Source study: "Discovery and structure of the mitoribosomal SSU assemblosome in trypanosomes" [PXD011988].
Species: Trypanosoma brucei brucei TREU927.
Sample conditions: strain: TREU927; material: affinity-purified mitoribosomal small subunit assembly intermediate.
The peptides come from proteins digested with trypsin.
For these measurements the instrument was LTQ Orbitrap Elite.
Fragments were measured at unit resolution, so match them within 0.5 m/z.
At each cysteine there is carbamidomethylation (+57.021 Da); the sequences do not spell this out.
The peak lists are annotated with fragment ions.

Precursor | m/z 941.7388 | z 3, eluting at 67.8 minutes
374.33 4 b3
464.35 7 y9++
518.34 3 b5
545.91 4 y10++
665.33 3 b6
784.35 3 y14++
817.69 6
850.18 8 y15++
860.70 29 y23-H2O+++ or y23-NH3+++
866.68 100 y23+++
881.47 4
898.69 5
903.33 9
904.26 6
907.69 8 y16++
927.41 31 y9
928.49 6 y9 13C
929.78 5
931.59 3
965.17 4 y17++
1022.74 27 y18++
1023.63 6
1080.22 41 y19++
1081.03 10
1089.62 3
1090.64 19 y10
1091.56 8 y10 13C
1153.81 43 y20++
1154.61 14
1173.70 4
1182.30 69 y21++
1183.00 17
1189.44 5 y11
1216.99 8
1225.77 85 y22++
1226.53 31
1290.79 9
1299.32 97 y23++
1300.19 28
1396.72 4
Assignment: LLFSGFDDDDMACFVYPEHSSDAGK
How sure: confident, 99%
Alternative assignments: none
Molecular formula: C124H175N29O43S2; Calculated mass: 2822.1840 Da; Precursor error: +3.7 ppm; Explained intensity: 78%; Measured neutral mass: 2822.195 Da; Order not fixed by the main ion series: A12-F14, P17-K25